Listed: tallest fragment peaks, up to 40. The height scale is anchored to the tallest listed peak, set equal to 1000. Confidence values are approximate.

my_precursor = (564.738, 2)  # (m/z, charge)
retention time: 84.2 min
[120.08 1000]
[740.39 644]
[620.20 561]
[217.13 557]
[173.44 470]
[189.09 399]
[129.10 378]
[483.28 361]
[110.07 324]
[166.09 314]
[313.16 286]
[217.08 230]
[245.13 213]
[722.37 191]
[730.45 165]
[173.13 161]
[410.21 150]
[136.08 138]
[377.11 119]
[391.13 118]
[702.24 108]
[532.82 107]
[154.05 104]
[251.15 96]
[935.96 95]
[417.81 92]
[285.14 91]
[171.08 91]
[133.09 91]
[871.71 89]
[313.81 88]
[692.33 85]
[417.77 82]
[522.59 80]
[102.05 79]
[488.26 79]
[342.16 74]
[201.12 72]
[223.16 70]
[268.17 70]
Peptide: NEM(+15.99)NDVPFF, 0.99
Calculated mass: 1127.4594 Da
Backbone bonds with an ion: 5 of 8
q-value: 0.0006
Protein's organism: Homo sapiens
Precursor neutral mass: 1127.461 Da
Residues the ladder does not order: N1-M3, N4-D5
Labelled peaks: 166.09 y1 | 313.16 y2 | 410.21 y3 | 391.13 b3 | 620.20 b5 | 702.24 b6-NH3 | 377.11 internal-M(+15.99)ND | 102.05 imm. E | 120.08 imm. F

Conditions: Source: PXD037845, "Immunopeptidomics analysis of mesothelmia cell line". Species sampled: Homo sapiens. Digestion enzyme: none used. Recorded on Orbitrap Fusion.